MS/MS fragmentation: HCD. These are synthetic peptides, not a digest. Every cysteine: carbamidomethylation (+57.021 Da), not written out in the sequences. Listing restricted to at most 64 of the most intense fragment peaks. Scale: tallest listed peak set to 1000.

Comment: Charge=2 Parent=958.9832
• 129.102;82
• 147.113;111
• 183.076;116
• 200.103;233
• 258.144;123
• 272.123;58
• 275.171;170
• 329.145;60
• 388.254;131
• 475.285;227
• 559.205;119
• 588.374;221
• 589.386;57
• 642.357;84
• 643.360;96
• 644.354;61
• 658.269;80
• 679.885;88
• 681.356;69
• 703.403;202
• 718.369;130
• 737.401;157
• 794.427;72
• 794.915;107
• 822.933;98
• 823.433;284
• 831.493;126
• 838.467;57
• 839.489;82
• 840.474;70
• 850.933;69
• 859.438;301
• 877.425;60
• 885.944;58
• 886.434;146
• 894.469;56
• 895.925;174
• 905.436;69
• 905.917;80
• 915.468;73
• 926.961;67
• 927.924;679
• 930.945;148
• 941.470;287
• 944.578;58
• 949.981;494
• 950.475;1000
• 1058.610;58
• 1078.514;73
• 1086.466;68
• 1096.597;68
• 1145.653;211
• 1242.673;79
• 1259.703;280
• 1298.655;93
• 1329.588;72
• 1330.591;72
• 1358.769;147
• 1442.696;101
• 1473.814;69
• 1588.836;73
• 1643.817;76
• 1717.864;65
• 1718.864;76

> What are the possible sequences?
AQEDDVNSNLKDLSLQK
How sure: very strong

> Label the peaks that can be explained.
| m/z | ion |
|---|---|
| 950.475 | precursor-NH3++ |
| 949.981 | precursor-H2O++ |
| 859.438 | y15++ |
| 1259.703 | y11 |
| 200.103 | b2 |
| 475.285 | y4 |
| 588.374 | y5 |
| 1145.653 | y10 |
| 703.403 | y6 |
| 275.171 | y2 |
| 737.401 | y13++ |
| 1358.769 | y12 |
| 388.254 | y3 |
| 831.493 | y7 |
| 258.144 | y2-NH3 |
| 559.205 | b5 |
| 183.076 | b2-NH3 |
| 147.113 | y1 |
| 794.915 | y14++ |
| 1442.696 | b13 |
| 679.885 | y12++ |
| 129.102 | y1-H2O |
| 658.269 | b6 |
| 1242.673 | y11-NH3 |
| 1718.864 | y15 isotope |
| 1588.836 | y14 |
| 1330.591 | b12 isotope |
| 1329.588 | b12 |
| 1473.814 | y13 |
| 850.933 | y15-NH3++ |
| 1086.466 | b10 |
| 1717.864 | y15 |
| 329.145 | b3 |
| 877.425 | b16-NH3++ |
| 885.944 | b16++ |
| 944.578 | y8 |
| 1058.610 | y9 |

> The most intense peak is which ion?
Identity of m/z 950.475: precursor-NH3++ - the whole peptide after loss of ammonia.

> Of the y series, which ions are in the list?
y1, y2, y3, y4, y5, y6, y7, y8, y9, y10, y11, y12, y13, y14 and y15.

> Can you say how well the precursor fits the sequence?
With a calculated m/z of 958.9816, the error comes to +1.6 ppm.